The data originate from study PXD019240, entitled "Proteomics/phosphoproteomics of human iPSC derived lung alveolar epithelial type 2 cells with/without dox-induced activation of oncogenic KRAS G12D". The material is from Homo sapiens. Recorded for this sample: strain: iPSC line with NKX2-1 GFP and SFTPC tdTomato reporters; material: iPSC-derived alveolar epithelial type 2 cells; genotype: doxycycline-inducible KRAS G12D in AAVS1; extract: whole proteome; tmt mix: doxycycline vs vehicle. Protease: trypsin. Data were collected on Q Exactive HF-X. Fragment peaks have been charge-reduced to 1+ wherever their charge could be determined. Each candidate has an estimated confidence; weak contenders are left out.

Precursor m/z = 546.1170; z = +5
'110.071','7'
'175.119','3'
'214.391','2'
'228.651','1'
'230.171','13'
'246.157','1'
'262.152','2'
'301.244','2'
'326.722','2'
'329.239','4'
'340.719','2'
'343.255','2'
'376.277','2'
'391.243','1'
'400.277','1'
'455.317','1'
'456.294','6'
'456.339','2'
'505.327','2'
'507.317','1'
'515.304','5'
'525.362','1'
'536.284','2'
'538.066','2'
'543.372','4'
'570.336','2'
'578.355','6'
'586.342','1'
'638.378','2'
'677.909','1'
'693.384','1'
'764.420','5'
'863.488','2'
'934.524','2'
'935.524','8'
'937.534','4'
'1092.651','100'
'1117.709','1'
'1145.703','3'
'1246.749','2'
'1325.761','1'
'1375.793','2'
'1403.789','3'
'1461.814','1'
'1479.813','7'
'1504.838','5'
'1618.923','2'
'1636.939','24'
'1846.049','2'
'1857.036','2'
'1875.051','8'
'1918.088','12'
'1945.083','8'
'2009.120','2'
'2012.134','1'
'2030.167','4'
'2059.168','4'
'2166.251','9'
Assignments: 175.12 = y1, 246.16 = y2, 456.29 = y4, 228.65 = y4 2+, 570.34 = y5, 1325.76 = b8, 1618.92 = b10, 937.53 = b13 2+, 1945.08 = b14, 1246.75 = y12-H2O, 110.07 = imm. H, 230.17 = tag ion
Sequence: [+229.1629]-QNPGVK[+229.1629]NEHRPASALVNPLAR (90%)
Elemental formula: C113[13C]8H202N36[15N]2O33 | Precursor mass error: -0.7 ppm | Bond coverage: 8 of 20 | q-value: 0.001 | Protein match: Protein transport protein Sec16A (SEC16A, O15027) | Position in protein: 319-339 | Taxon: Homo sapiens | Measured neutral mass: 2725.549 Da